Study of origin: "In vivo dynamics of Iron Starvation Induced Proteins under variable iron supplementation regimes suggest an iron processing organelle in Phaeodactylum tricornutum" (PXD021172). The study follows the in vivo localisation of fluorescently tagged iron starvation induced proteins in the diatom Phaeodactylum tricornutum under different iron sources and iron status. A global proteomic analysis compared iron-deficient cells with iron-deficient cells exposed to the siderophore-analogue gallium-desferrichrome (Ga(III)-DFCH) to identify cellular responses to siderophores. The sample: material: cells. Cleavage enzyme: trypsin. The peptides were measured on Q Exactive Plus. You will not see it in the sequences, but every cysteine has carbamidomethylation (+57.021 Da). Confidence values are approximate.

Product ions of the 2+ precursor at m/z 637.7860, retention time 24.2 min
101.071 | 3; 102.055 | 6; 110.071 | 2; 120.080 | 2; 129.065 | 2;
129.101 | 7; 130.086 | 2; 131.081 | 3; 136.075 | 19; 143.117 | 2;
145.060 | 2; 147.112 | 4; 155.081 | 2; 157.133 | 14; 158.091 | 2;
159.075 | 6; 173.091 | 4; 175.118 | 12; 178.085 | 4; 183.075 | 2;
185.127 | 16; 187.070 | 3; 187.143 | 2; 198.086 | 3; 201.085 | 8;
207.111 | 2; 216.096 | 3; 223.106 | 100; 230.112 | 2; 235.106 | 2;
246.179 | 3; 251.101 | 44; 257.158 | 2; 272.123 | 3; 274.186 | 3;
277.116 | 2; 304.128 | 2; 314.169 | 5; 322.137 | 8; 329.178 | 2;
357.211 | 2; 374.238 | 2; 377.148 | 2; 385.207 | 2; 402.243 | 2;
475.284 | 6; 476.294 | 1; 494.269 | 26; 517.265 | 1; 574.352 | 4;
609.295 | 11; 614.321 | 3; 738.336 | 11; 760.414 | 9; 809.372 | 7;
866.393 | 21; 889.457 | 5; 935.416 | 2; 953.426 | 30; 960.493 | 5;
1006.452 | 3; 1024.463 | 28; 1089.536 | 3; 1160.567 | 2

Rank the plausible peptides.
SYASGAEDGYVR
Confidence in the match: very high

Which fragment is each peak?
y1 at 175.118 | y2 at 274.186 | y4 at 494.269 | y5 at 609.295 | y6 at 738.336 | y7 at 809.372 | y8 at 866.393 | y9 at 953.426 | y10 at 1024.463 | b2 at 251.101 | b3 at 322.137 | y1-NH3 at 158.091 | y2-NH3 at 257.158 | y9-H2O at 935.416 | y10-H2O at 1006.452 | b3-H2O at 304.128 | a2 at 223.106 | internal GA-CO at 101.071 | internal GA at 129.065 | internal AS-CO at 131.081 | internal SG at 145.060 | internal AS at 159.075 | internal AE-CO at 173.091 | internal AE-H2O at 183.075 | internal ASG-H2O at 198.086 | internal AE at 201.085 | internal YA-CO at 207.111 | internal ASG at 216.096 | internal YA at 235.106 | imm(E) at 102.055 | imm(Y) at 136.075
Likely co-fragmented peptide: LAEAEGEVTQVK, charge 2, m/z 637.34; its peaks: y1 at 147.112 | b2 at 185.127 | y2 at 246.179 | b3 at 314.169 | y3 at 374.238 | b4 at 385.207 | y4 at 475.284 | y5 at 574.352 | y7 at 760.414 | y8 at 889.457 | y9 at 960.493 | y10 at 1089.536 | y11 at 1160.567